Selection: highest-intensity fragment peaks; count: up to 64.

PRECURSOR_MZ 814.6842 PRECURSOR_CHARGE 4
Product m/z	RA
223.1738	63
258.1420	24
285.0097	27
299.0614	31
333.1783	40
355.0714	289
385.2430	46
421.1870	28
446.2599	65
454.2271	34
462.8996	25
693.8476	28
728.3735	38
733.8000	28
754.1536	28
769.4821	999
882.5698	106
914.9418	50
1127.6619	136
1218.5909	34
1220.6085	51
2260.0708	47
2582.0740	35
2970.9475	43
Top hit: AYEHKVPVYMPAIGDSSIGLNMLPLLLEGK - fairly high, 90%
Mods: none | Theoretical neutral mass: 3254.7083 Da | Bond coverage: 8 of 29 | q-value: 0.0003 | From protein: Deoxyhypusine synthase (dys1, A0A060HMS3) | Position in protein: 258-287 | Protein's organism: Nitrososphaera viennensis | Neutral mass: 3254.708 Da | Residues the ladder does not order: A1-V6, P7-M10, P11-A12, I13-L20, N21-M22, P24-L26, E28-K30
Ion assignments: 333.1783 [y3]; 385.2430 [y7^2]; 446.2599 [y4]; 454.2271 [int PAIGD]; 462.8996 [b12^3]; 693.8476 [b12^2]; 728.3735 [b6]; 769.4821 [y7]; 882.5698 [y8]; 914.9418 [b17-NH3^2]; 1127.6619 [y10]; 1218.5909 [b10]

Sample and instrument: The sample under study is from Nitrososphaera viennensis EN76. Sample details: strain: EN76; material: cells; treatment: copper limitation (TETA chelator); time: 13 days; extract: TRIzol protein extract. The digest was prepared with trypsin. Run on Q Exactive Plus. The software merged each recognised isotope cluster into one peak at charge 1.